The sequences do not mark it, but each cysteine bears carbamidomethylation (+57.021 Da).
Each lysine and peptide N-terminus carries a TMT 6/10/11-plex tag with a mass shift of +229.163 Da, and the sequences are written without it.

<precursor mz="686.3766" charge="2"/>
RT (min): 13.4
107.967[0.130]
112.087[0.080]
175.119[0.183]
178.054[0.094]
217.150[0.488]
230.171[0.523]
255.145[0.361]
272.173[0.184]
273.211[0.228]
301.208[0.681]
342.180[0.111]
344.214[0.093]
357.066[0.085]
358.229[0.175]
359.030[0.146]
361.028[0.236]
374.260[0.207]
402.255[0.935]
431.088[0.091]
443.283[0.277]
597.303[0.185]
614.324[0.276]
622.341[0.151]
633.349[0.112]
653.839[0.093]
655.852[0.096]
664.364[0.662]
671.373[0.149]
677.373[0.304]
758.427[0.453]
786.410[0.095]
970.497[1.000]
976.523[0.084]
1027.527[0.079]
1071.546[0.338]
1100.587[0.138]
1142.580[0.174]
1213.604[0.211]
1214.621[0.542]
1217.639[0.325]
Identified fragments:
m/z 175.12: y1
m/z 272.17: y2
m/z 614.32: y6
m/z 786.41: y8
m/z 970.50: y10
m/z 1071.55: y11
m/z 301.21: b1
m/z 402.26: b2
m/z 758.43: b6
m/z 1100.59: b10
m/z 255.15: y2-NH3
m/z 342.18: y3-NH3
m/z 597.30: y6-NH3
m/z 273.21: a1
m/z 374.26: a2
m/z 677.37: p-H2O²⁺
m/z 112.09: immonium R-NH3
m/z 230.17: intact tag
Best candidate: ATPSTAPGTSPR 99%
PTMs: only the fixed ones | Elemental formula: C55[13C]4H99N16[15N]O20 | Calculated monoisotopic mass: 1370.7357 Da | Explained intensity: 58% | Bond coverage: 6 of 11 | Order taken from the database: P3-S4, T5-A6, P7-S10

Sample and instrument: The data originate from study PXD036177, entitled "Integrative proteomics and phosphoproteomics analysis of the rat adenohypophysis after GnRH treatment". Sample origin: Rattus norvegicus. The sample: material: adenohypophysis; multiplexed conditions: negative control and GnRH (gonadorelin) treated. enzyme=trypsin. Fragmentation by HCD; spectra measured on Q Exactive HF.